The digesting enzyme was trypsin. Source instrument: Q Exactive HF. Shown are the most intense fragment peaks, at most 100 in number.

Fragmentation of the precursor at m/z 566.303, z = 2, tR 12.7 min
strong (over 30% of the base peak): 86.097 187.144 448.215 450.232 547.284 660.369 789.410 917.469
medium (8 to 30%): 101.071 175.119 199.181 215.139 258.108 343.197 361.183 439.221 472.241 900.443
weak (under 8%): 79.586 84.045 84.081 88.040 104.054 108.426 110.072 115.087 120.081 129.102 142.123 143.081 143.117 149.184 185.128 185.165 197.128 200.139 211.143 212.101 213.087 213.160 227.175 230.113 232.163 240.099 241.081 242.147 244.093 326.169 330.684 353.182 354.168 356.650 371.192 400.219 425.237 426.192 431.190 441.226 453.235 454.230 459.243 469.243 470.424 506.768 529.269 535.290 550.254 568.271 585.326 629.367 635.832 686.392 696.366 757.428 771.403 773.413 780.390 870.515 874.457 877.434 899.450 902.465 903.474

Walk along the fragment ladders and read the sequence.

The 2+ precursor at m/z 566.303 corresponds to a neutral mass of 1130.591 Da.

In the y series, reading runs from the C-terminus and begins at water plus a proton (19.018):
y1 175.119: +156.101 = R
y(n) 361.183: +186.064 = a gap that could be W, or A + D, or E + G
y(n) 448.215: +87.032 = S
y(n) 547.284: +99.069 = V
y(n) 660.369: +113.085 = L/I
y(n) 789.410: +129.041 = E
y(n) 917.469: +128.059 = Q
From the last y ion up to MH+: 214.13 = a gap that could be L/I + T

b series, N-terminal residue first, counted from a proton (1.007):
b2 215.139: +214.132 = a gap that could be L/I + T
b3 343.197: +128.058 = Q
b4 472.241: +129.044 = E
b5 585.326: +113.085 = L/I

From these steps alone: [214.132]QELVS[186.064]R. L stands for leucine or isoleucine, which have the same mass.

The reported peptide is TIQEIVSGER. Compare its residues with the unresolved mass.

214.132 = TI (calculated 214.132)
186.064 = GE (calculated 186.064)
The whole peptide comes to 1130.593 Da, against 1130.591 measured.

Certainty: 99%
Peak identities:
84.045: imm(E-H2O)
86.097: imm(L/I)
101.071: imm(Q)
175.119: y_1
185.165: internal IV-CO
187.144: a_2
197.128: b_2-H2O
213.160: internal IV
215.139: b_2
230.113: internal QE-CO
240.099: internal QE-H2O
258.108: internal QE
326.169: b_3-NH3
330.684: y_6 2+
343.197: b_3
353.182: internal IQE-H2O
361.183: y_3
371.192: internal IQE
431.190: y_4-NH3
448.215: y_4
450.232: y_8-H2O 2+
454.230: b_4-H2O
459.243: y_8 2+
472.241: b_4
529.269: y_5-H2O
547.284: y_5
585.326: b_5
660.369: y_6
771.403: y_7-H2O
789.410: y_7
900.443: y_8-NH3
917.469: y_8